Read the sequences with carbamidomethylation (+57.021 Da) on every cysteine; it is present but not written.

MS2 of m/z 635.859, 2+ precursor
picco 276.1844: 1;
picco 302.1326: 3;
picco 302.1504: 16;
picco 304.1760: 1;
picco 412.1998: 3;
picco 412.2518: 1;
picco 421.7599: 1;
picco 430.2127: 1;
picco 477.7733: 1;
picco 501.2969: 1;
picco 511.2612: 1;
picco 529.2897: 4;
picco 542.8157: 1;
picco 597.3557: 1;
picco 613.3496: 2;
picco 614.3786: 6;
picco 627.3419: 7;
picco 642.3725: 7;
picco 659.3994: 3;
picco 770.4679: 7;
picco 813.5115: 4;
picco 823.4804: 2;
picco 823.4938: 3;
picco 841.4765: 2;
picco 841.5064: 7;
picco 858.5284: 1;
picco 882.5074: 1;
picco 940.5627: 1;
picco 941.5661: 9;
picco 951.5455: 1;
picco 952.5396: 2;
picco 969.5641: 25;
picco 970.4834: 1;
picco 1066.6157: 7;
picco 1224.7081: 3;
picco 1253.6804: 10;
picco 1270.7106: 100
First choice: RFPQIKAQPW - 0.75
Measured neutral mass: 1269.703 Da
Assignments: 276.1844 -> a_2, 302.1504 -> y_2, 304.1760 -> b_2, 412.1998 -> y_3-H2O, 412.2518 -> b_7-H2O^2+, 430.2127 -> y_3, 501.2969 -> a_4, 529.2897 -> b_4, 614.3786 -> a_5, 627.3419 -> precursor-NH3^2+, 642.3725 -> b_5, 770.4679 -> b_6, 813.5115 -> a_7, 823.4938 -> b_7-H2O, 841.5064 -> b_7, 941.5661 -> a_8, 951.5455 -> b_8-H2O, 952.5396 -> b_8-NH3, 969.5641 -> b_8, 1066.6157 -> b_9, 1270.7106 -> precursor

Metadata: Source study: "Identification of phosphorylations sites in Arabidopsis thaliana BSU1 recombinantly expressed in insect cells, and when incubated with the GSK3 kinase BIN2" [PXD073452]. Species of origin: Arabidopsis thaliana. The study maps in vitro phosphorylation sites of the Arabidopsis phosphatase BSU1 (Kelch domain, phosphatase domain and full-length protein) expressed in baculovirus-infected insect cells. The proteins were analysed alone (control) or after incubation with the GSK3 kinase BIN2 expressed in E. coli, with ATP and MgCl2. Digestion: chymotrypsin.